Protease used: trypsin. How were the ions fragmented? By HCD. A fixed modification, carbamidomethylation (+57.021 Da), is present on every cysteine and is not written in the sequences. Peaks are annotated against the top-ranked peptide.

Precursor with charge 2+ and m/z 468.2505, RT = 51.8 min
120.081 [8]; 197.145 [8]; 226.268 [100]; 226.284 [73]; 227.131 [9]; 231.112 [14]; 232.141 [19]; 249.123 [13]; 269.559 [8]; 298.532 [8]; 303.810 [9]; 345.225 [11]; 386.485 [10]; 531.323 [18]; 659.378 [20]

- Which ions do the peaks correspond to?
  y6 = 659.378 | y2 = 232.141 | y5 = 531.323 | a2 = 249.123 | y3 = 345.225 | imm(F) = 120.081

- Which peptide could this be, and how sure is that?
  EFQSVIGR
P(correct): 0.99

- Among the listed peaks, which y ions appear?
  y2, y3, y5 and y6.

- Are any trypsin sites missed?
  None.

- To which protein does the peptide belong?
  Tryptophan synthase (CHLRE_03g161400v5, A8IFZ9, Chlamydomonas reinhardtii), residues 259 to 266; number of other genes with the same peptide: 1.

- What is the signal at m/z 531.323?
  Assignment for m/z 531.323: y5, i.e. the last 5 residues (SVIGR), charge 1+.